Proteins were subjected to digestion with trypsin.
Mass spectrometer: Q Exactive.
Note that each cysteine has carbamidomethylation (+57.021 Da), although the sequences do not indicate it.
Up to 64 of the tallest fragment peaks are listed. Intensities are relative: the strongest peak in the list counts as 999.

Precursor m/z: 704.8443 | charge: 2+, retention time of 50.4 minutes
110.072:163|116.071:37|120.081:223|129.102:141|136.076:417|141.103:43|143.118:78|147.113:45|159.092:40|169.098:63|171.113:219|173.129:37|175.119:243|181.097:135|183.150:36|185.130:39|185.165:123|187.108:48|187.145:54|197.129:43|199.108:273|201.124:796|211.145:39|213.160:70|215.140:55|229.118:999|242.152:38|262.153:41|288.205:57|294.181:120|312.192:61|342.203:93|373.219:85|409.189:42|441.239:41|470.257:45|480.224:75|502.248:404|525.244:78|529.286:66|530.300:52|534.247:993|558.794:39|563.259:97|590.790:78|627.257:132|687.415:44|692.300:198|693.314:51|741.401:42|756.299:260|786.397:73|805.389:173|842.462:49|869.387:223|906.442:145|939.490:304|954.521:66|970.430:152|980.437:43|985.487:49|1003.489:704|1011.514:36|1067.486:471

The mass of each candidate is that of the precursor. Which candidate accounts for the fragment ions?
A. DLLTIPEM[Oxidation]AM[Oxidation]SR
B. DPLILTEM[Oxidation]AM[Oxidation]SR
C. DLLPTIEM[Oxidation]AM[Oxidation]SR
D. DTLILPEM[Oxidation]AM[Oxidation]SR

Select C (DLLPTIEM[Oxidation]AM[Oxidation]SR). The matched b and y ions number 11 for A, 7 for B, 13 for C and 6 for D.

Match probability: 0.99
Annotation:
b2: 229.118
y9++: 534.247
a2: 201.124
y9-CH4SO: 1003.489
y9: 1067.486
y9-CH4SO++: 502.248
internal PT: 199.108
y6: 756.299
y1: 175.119
y7: 869.387
internal PT-CO: 171.113
y6-CH4SO: 692.300
y7-CH4SO: 805.389
y8: 970.430
y8-CH4SO: 906.442
internal PT-H2O: 181.097
y5: 627.257
internal LPT-H2O: 294.181
y5-CH4SO: 563.259
b3: 342.203
y10++: 590.790
y9-H2O++: 525.244
y4: 480.224
internal LPT: 312.192
internal TI: 215.140
internal TI-CO: 187.145
internal TI-H2O: 197.129
y3: 409.189
y2: 262.153
internal LP: 211.145
y10-CH4SO++: 558.794
internal LP-CO: 183.150